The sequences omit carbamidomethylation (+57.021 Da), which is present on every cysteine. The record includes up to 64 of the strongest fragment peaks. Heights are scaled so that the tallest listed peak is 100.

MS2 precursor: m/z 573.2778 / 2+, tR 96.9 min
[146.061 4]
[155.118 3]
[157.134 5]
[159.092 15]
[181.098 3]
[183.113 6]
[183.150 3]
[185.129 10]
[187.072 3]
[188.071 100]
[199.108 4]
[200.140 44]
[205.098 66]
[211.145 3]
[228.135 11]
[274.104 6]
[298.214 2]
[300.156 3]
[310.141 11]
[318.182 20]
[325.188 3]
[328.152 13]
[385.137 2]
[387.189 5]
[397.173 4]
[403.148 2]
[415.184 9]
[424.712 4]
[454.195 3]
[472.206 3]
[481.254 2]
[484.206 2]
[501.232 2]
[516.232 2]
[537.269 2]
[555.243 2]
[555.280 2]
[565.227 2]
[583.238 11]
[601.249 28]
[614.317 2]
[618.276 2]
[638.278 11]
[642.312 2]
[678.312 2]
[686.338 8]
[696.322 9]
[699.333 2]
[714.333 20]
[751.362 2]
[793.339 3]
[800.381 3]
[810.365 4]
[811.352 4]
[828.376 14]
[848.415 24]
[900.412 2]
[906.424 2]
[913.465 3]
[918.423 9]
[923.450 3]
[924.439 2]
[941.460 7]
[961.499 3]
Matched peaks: 205.098 = y1, 318.182 = y2, 918.423 = y8, 228.135 = b2, 325.188 = b3, 555.280 = b5, 642.312 = b6, 699.333 = b7, 828.376 = b8, 941.460 = b9, 900.412 = y8-H2O, 537.269 = b5-H2O, 810.365 = b8-H2O, 811.352 = b8-NH3, 923.450 = b9-H2O, 924.439 = b9-NH3, 200.140 = a2, 614.317 = a6, 800.381 = a8, 913.465 = a9, 274.104 = internal ESG, 300.156 = internal GEL, 310.141 = internal PTE-H2O, 328.152 = internal PTE, 387.189 = internal SGEL, 403.148 = internal ESGE, 415.184 = internal PTES, 472.206 = internal PTESG, 601.249 = internal PTESGE, 159.092 = immonium W
Top candidate: NLPTESGELW
Confidence: confident, 99%
Intensity explained: 53%
Cleavages seen: 7 of 9
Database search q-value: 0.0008
Observed mass: 1144.541 Da
Specificity: one end was not made by the enzyme
Order not shown by the fragments: N1-L2, T4-E5

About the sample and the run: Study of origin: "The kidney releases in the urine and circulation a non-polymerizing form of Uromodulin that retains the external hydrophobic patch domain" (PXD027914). Biological source: Homo sapiens. Sample conditions: method: Orbitrap Fusion Lumos, chymotrypsin digest, EThcD. Digested with chymotrypsin. Fragmentation by HCD.